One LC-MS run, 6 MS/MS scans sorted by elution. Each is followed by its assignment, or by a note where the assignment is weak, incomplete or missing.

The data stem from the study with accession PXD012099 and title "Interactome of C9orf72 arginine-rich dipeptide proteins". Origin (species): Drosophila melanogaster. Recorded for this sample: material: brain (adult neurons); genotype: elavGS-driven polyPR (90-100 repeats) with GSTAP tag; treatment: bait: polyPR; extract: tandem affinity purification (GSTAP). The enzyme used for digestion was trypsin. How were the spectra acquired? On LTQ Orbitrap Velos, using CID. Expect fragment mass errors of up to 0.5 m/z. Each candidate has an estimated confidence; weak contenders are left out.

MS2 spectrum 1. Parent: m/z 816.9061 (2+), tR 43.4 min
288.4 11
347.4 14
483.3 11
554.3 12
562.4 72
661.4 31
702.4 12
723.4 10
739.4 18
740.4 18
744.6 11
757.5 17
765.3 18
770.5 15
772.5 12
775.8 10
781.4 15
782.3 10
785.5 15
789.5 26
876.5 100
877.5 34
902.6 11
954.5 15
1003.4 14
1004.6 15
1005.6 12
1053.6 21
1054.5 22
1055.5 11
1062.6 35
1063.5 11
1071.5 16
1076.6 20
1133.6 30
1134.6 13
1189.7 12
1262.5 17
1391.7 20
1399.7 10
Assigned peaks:
347.4: y3
483.3: b4-NH3
554.3: b5-NH3
562.4: y5
661.4: y6
739.4: b6-H2O
757.5: b6
772.5: y7-NH3
789.5: y7
876.5: y8
877.5: y8 M+1
954.5: b8-H2O
1053.6: b9-H2O
1054.5: b9-NH3
1055.5: b9-NH3 M+1
1062.6: y9
1063.5: y9 M+1
1071.5: b9
1133.6: y10
1134.6: y10 M+1
1262.5: y11
1391.7: y12
1399.7: b12
First choice: QLEEAE[Carbamidomethyl]SQVSQLSK
Estimated confidence: 0.75

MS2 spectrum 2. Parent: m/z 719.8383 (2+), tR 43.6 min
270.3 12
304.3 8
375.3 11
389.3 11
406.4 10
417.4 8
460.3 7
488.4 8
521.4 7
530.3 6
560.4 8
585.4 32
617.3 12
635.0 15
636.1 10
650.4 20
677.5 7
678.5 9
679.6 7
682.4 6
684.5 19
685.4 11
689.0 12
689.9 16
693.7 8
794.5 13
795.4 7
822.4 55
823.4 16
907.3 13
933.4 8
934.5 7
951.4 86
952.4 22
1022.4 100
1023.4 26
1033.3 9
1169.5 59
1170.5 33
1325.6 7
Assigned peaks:
270.3: b3
389.3: a4
406.4: y4
417.4: b4
460.3: a5
488.4: b5
521.4: y5
585.4: y10(2+)
617.3: b6
635.0: y11(2+)
650.4: y6
822.4: y7
823.4: y7 M+1
933.4: y8-H2O
951.4: y8
952.4: y8 M+1
1022.4: y9
1023.4: y9 M+1
1169.5: y10
1170.5: y10 M+1
1325.6: y12
First choice: IGVFAED[Carbamidomethyl]EDTTGK
Estimated confidence: 0.65
Not ruled out: IGVFAEDE[Carbamidomethyl]DTTGK, 0.05
Positional isomers that this scan does not fully resolve.

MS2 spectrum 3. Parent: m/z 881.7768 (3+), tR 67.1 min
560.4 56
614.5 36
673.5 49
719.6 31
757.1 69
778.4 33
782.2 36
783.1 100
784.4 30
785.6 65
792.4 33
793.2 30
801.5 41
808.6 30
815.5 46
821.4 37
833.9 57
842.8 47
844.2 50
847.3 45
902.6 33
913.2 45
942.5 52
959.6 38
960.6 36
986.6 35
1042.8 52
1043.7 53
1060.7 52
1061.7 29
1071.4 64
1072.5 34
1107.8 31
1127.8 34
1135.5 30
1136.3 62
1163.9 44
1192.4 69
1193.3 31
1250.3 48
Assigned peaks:
560.4: y4
673.5: y5
757.1: b14(2+)
792.4: b15(2+)
801.5: y6
959.6: y8
1042.8: b20(2+)
1060.7: y9
1061.7: y9 M+1
1135.5: b21(2+)
1192.4: b22(2+)
First choice: ELEELGERLEEAGGATSAQIE[Carbamidomethyl]LNK
Estimated confidence: 0.75

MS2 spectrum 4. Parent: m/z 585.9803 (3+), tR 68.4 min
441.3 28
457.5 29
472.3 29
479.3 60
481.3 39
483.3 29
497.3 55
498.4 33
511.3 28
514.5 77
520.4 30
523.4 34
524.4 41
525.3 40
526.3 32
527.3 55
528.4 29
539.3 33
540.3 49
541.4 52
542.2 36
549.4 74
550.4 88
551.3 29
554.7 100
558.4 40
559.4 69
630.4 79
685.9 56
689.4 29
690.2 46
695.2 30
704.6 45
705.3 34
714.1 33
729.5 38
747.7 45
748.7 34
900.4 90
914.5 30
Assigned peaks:
441.3: y9-H2O(2+)
514.5: b9(2+)
630.4: y6
689.4: b5
704.6: y14(2+)
729.5: y7
914.5: b8
First choice: [Carbamidomethyl]-YQILNPAGIVGVDDPK
Estimated confidence: 0.35

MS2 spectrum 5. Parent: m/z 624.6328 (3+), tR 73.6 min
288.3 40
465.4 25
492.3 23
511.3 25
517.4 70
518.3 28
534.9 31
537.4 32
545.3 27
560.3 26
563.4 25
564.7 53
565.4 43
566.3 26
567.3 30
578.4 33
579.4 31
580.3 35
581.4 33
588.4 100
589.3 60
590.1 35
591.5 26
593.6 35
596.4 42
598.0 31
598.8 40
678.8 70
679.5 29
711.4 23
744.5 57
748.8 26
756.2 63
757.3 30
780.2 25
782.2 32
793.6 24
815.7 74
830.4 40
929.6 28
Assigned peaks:
288.3: y2
465.4: y8(2+)
517.4: y4
518.3: y4 M+1
564.7: b9(2+)
678.8: b11(2+)
744.5: y6
830.4: b6
929.6: y8
First choice: [Carbamidomethyl]-DWEINDLNAQVNDLR
Estimated confidence: 0.30
Not ruled out: D[Carbamidomethyl]WEINDLNAQVNDLR, 0.30; DWE[Carbamidomethyl]INDLNAQVNDLR, 0.10
Positional isomers that this scan does not fully resolve.

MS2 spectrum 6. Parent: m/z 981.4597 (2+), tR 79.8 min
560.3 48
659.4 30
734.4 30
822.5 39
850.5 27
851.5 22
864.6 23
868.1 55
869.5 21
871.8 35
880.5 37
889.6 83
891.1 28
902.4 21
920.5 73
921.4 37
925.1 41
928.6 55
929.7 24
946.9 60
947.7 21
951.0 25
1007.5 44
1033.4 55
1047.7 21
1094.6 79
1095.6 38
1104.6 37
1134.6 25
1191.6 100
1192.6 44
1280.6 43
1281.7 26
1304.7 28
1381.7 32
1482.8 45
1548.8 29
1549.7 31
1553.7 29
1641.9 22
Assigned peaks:
734.4: y6
822.5: b14(2+)
868.1: y15(2+)
902.4: y8-H2O
920.5: y8
921.4: y8 M+1
1033.4: y9
1104.6: y10
1191.6: y11
1192.6: y11 M+1
1304.7: y12
1548.8: y14
1549.7: y14 M+1
First choice: NLWDEISAIADD[Carbamidomethyl]DKDGK
Estimated confidence: 0.25
Not ruled out: NLWDEISAIADDD[Carbamidomethyl]KDGK, 0.20; NLWDEISAIADDDKD[Carbamidomethyl]GK, 0.20
Positional isomers that this scan does not fully resolve.